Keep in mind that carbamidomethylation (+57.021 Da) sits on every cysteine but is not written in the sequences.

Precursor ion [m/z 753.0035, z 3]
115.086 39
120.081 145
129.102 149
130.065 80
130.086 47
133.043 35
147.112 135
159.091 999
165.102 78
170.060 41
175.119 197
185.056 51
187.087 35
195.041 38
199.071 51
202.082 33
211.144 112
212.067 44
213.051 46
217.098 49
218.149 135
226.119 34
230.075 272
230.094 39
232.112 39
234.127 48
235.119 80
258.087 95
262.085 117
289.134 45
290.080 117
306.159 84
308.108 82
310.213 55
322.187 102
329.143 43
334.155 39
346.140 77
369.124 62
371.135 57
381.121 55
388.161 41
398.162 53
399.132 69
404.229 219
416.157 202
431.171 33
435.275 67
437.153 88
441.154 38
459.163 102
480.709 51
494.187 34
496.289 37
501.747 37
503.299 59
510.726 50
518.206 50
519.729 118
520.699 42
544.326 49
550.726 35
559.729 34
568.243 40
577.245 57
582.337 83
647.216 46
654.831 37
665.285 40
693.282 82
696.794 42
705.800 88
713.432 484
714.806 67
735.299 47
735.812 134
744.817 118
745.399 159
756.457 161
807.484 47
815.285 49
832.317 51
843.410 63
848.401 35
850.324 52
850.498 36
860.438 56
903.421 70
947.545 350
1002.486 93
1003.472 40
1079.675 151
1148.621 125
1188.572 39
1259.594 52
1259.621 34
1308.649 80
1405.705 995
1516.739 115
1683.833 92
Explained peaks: 159.091 W immonium; 1405.705 y12; 713.432 y6; 947.545 y8; 230.075 b2; 404.229 y3; 416.157 b3; 129.102 y1-H2O; 120.081 F immonium; 147.112 y1; 218.149 y2; 1148.621 y10; 290.080 int CE; 262.085 int CE-CO; 1516.739 y13-H2O; 211.144 int PL; 459.163 int PCSN; 306.159 int WF-CO; 308.108 int FC; 235.119 int PH; 1308.649 y11; 399.132 b3-NH3; 503.299 y4; 310.213 int PLV; 544.326 int PHPLV; 130.086 y1-NH3; 213.051 b2-NH3; 212.067 b2-H2O; 388.161 a3; 334.155 int WF; 654.831 y11^2; 496.289 int PLVW; 850.498 y7; 133.043 C(cam) immonium; 494.187 int WFC; 202.082 a2
Peptide candidates:
- DNWFCEPCSNPHPLVWAK [confident, 99%]
Monoisotopic mass: 2255.9881 Da; Intensity explained: 58%; Neutral mass: 2255.989 Da

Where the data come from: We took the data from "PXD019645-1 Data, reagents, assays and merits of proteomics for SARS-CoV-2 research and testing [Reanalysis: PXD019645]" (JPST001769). Enzymatic digestion was performed using trypsin. Data acquired on Orbitrap Fusion Lumos.